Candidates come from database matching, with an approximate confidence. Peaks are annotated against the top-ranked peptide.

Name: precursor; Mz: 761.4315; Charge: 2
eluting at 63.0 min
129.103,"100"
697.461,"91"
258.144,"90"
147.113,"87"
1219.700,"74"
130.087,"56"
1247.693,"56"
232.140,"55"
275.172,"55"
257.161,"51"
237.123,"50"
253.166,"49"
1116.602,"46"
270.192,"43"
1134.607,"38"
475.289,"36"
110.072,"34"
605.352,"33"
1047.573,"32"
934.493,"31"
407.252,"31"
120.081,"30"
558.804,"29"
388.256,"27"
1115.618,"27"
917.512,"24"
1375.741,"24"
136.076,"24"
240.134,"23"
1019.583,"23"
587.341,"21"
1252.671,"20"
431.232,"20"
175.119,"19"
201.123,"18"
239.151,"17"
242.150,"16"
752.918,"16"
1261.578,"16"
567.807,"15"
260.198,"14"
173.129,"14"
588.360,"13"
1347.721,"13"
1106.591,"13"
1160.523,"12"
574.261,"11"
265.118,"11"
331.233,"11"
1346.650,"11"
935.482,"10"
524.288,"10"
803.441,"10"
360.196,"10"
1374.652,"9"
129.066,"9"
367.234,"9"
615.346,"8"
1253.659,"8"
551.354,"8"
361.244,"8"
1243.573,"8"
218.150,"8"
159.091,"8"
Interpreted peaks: y1 +K (147.11) | y2 +Q (275.17) | y3 +I (388.26) | y4 +S (475.29) | y8 (917.51) | y10 +PT (1115.62) | y11 +H (1252.67) | b2 +LR (270.19) | b3 +H (407.25) | b5 +PT (605.35) | b8 +PTM (934.49) | b9 +L (1047.57) | b9^2+ (524.29) | b10 +S (1134.61) | b10^2+ (567.81) | b11 +I (1247.69) | b12 +Q (1375.74) | y1-H2O (129.10) | y1-NH3 (130.09) | y2-H2O (257.16) | y2-NH3 (258.14) | b2-NH3 (253.17) | b5-H2O (587.34) | b10-H2O (1116.60) | b10-H2O^2+ (558.80) | b11-H2O^2+ (615.35) | a9 (1019.58) | a11 (1219.70) | prec-NH3^2+ (752.92) | internal LS-CO (173.13) | internal LS (201.12) | internal IQ (242.15) | imm H (110.07)
Potential peptides:
* LRHPTPTMLSIQK (99%)
Calculated mass: 1520.8497 Da
Backbone bonds with an ion: 8 of 12
Protein: Transcription elongation regulator 1 (TCERG1, O14776)
Position in protein: 587-599
Organism: Homo sapiens

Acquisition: Sample from Homo sapiens. Enzyme used for proteolysis: trypsin. Peptides were fragmented with HCD.